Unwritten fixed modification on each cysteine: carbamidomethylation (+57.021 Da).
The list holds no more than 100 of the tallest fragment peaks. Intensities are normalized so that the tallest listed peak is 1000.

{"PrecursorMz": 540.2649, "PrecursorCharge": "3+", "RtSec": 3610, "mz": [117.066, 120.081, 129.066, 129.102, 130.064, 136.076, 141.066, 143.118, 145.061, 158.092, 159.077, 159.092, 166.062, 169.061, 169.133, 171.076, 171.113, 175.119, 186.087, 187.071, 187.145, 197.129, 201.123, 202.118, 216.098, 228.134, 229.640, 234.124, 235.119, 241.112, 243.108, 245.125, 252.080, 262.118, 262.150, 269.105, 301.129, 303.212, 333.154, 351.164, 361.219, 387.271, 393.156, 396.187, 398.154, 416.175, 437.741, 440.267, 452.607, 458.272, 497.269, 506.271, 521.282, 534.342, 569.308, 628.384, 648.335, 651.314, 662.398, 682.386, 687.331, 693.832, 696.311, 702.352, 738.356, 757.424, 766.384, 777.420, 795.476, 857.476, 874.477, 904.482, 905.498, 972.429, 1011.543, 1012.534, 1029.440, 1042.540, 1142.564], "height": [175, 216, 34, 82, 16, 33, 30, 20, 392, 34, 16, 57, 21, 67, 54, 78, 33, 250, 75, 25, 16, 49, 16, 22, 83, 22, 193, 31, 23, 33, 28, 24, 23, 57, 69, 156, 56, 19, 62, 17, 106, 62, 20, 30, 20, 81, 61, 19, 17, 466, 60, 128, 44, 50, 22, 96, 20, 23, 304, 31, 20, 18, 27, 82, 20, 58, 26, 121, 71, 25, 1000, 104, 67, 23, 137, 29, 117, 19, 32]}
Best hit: SGANFMHPDGAFLVR, secure
Modifications: none
Molecular formula: C72H107N21O20S
Precursor mass error: +0.4 ppm
Share of listed intensity explained: 60%
Bonds covered: 11 of 14
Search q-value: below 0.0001
Protein match: Growth factor receptor-bound protein 2 (DPMN_030915, A0A9D4RHJ1)
Observed mass: 1617.773 Da
Fragment annotation:
  117.07 a2
  120.08 imm. F
  129.07 internal GA
  145.06 b2
  158.09 y1-NH3
  175.12 y1
  186.09 internal AN
  216.10 b3
  234.12 internal NF-CO
  235.12 internal HP
  241.11 internal MH-CO
  243.11 internal GAN
  262.12 internal NF
  269.11 internal MH
  333.15 internal ANF
  387.27 y3
  393.16 internal NFM
  416.18 internal FMH
  437.74 y8++
  497.27 y9-H2O++
  506.27 y9++
  534.34 y4
  662.40 y6
  693.83 y12-NH3++
  702.35 y12++
  766.38 y14++
  777.42 y7
  874.48 y8
  1011.54 y9
  1142.56 y10

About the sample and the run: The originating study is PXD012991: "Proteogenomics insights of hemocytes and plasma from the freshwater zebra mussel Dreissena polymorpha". The biological material was derived from Dreissena polymorpha. Proteins were digested with trypsin. Instrument | Q Exactive.